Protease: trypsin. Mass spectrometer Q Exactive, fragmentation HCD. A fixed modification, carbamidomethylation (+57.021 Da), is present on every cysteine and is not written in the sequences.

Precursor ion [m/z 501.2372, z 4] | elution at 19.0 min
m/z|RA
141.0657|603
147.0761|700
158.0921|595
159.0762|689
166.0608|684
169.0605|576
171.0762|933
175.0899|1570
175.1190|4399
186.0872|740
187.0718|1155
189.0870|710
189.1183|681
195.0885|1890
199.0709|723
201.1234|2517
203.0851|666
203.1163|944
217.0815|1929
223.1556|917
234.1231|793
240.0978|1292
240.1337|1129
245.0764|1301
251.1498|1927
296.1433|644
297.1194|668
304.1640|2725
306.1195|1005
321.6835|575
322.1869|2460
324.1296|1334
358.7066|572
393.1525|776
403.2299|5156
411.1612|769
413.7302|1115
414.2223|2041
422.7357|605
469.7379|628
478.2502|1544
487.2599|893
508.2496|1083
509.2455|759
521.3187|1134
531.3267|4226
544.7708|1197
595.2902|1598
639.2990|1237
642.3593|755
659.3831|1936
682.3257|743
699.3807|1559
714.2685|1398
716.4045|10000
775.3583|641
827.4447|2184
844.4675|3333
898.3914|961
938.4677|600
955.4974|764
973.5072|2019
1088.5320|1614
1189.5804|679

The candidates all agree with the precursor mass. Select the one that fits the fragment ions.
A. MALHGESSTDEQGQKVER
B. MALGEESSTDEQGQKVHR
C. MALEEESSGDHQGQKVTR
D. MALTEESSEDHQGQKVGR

It's A: MALHGESSTDEQGQKVER. Ion matches (b and y): 18 for A, 2 for B, 2 for C and 2 for D.

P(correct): 99%
Matched peaks: y6 (716.4045), y3 (403.2299), y1 (175.1190), y4 (531.3267), y7 (844.4675), y2 (304.1640), internal-ALH (322.1869), y7-17 (827.4447), y7-17(2+) (414.2223), y8 (973.5072), y5 (659.3831), internal-ES (217.0815), internal-LH (251.1498), internal-HG (195.0885), y9 (1088.5320), y10(2+) (595.2902), a2 (175.0899), y6-17 (699.3807), y8-18(2+) (478.2502), internal-HGE (324.1296), internal-DE (245.0764), y9(2+) (544.7708), internal-GE (187.0718), y7-18(2+) (413.7302), internal-HGE-18 (306.1195), internal-ST-18 (171.0762), internal-LH-28 (223.1556), y8(2+) (487.2599), internal-HGES (411.1612), y8-18 (955.4974), y5-17 (642.3593), y12(2+) (682.3257), internal-QG (186.0872), internal-ES-18 (199.0709), internal-ST (189.0870), internal-GE-28 (159.0762), y10 (1189.5804), b2 (203.0851), y14(2+) (775.3583), y7(2+) (422.7357), y1-17 (158.0921), internal-GE-18 (169.0605), y5-17(2+) (321.6835), y6(2+) (358.7066)